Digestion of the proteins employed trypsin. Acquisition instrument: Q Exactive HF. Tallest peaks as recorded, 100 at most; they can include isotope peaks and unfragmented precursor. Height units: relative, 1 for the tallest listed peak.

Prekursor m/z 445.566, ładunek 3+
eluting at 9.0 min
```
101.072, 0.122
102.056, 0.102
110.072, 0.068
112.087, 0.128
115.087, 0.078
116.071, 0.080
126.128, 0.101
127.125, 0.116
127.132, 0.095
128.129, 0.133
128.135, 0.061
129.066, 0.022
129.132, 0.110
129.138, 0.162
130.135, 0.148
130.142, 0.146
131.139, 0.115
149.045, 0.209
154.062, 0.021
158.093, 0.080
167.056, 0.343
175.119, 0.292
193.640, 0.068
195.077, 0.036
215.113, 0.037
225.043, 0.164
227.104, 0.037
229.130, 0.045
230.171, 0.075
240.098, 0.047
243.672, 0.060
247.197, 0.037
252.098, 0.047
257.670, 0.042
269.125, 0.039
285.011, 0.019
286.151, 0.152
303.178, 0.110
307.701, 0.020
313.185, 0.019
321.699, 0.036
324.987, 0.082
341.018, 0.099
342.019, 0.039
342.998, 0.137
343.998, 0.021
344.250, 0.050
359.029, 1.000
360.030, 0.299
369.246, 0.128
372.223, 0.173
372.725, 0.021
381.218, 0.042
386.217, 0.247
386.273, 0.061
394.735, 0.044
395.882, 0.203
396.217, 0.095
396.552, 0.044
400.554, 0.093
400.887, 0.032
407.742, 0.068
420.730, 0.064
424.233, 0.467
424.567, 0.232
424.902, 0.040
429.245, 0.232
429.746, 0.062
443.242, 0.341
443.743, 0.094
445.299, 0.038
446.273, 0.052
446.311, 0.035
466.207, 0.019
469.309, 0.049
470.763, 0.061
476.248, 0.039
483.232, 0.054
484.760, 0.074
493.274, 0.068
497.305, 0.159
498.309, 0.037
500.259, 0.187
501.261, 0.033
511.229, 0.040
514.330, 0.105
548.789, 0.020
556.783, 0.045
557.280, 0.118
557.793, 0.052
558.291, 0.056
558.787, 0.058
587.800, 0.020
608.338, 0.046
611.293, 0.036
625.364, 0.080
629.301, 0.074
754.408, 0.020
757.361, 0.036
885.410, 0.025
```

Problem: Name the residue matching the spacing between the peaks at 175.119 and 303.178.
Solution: The gap equals 128.059 and corresponds to glutamine (Q), which has a residue mass of 128.059.

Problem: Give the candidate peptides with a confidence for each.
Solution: (tmt)-RQQENM(ox)QR
Match probability: 0.99

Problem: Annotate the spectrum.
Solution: [(175.12, "y1"), (303.18, "y2"), (386.27, "b1"), (193.64, "b1++"), (514.33, "b2"), (257.67, "b2++"), (321.70, "b3++"), (386.22, "b4++"), (443.24, "b5++"), (158.09, "y1-NH3"), (286.15, "y2-NH3"), (500.26, "y4-CH4SO"), (629.30, "y5-CH4SO"), (757.36, "y6-CH4SO"), (466.21, "y7-H2O++"), (497.31, "b2-NH3"), (625.36, "b3-NH3"), (313.19, "b3-NH3++"), (754.41, "b4-NH3"), (424.23, "precursor-CH4SO+++"), (101.07, "imm(Q)"), (102.06, "imm(E)"), (112.09, "imm(R-NH3)"), (230.17, "intact tag"), (126.13, "reporter"), (127.13, "reporter"), (127.13, "reporter"), (128.13, "reporter"), (128.14, "reporter"), (129.13, "reporter"), (129.14, "reporter"), (130.14, "reporter"), (130.14, "reporter"), (131.14, "reporter"), (424.57, "precursor-CH4SO+++ iso1"), (424.90, "precursor-CH4SO+++ iso2"), (443.74, "b5++ iso1"), (498.31, "b2-NH3 iso1"), (501.26, "y4-CH4SO iso1")]

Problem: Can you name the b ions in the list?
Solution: b1, b2, b3, b4 and b5.

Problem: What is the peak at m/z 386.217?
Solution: Ion b4++ is the peak at m/z 386.217: the first 4 residues (RQQE), charge 2+.

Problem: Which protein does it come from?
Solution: Eukaryotic translation initiation factor 3 subunit H (Eif3h, Q91WK2), residues 281 to 288.